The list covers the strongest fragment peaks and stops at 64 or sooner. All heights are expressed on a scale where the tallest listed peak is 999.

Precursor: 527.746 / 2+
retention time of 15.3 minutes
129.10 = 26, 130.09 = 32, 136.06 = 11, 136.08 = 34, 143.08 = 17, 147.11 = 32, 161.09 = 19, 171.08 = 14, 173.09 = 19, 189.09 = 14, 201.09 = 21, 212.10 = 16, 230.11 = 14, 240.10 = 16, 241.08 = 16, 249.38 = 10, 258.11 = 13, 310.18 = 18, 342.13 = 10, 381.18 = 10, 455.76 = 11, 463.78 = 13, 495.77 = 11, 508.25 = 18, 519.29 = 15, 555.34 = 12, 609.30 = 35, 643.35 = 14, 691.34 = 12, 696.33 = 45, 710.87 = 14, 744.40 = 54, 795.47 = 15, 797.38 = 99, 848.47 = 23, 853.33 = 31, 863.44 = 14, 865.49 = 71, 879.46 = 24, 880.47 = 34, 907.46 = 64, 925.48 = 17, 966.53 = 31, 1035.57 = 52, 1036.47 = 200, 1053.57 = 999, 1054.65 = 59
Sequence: QETSTTRTM [90%]
Share of listed intensity explained: 11%
Observed mass: 1053.477 Da
Residues whose order the peaks leave open: Q1-E2, T6-M9
Fragment annotation: y4 (508.25); y5 (609.30); y6 (696.33); y7 (797.38); b2 (258.11); b2-18 (240.10); b2-17 (241.08); b3-17 (342.13); a2 (230.11)
Apparently also in the isolation window: STAQRVTYK (2+), giving y1 (147.11); b2 (189.09); y2 (310.18); b7 (744.40); y7 (865.49); b8 (907.46); y8 (966.53)

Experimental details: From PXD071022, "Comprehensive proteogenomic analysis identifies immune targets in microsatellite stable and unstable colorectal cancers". The sample was sourced from Homo sapiens. Sample details: material: primary tumor tissue (sigmoid colon); clinical group: colon adenocarcinoma; extract: HLA class I peptides (W6/32 immunoprecipitation). No protease step here; the peptides were measured undigested. Note that the instrument was Orbitrap Ascend.